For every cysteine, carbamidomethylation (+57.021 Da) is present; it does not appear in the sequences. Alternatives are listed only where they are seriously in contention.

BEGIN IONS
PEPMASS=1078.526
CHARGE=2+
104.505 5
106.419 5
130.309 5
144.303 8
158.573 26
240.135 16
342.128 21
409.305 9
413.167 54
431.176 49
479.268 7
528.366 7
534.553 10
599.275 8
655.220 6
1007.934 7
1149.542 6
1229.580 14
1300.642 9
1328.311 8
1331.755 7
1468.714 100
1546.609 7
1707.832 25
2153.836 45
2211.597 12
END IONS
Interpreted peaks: APA internal 240.135, y11+ 1300.642, y13+ 1468.714, y16+ 1707.832
Peptide: [-17.0265]-QTHVAPAAPEARPGGAWWDR
Conf.: weak
Neutral mass: 2155.037 Da

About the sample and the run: The sample derives from Homo sapiens. The study identifies interaction partners of the ER protein PDZD8 and of Protrudin (ZFYVE27) to characterise an ER–late endosome membrane contact site. Endogenous proteins were immunoprecipitated from crosslinked HCT116 cells with anti-PDZD8 or anti-Protrudin antibodies, or without antibody as control, in three biological replicates each, and analysed by label-free mass spectrometry. The sample: strain: HCT116; material: cells; treatment: DSP crosslinking; extract: immunoprecipitation, on-bead tryptic digest. The proteins underwent trypsin digestion. Data acquired on Q Exactive Plus. Peaks come from MaxQuant's processed lists, in which most multiply charged fragments are given as 1+.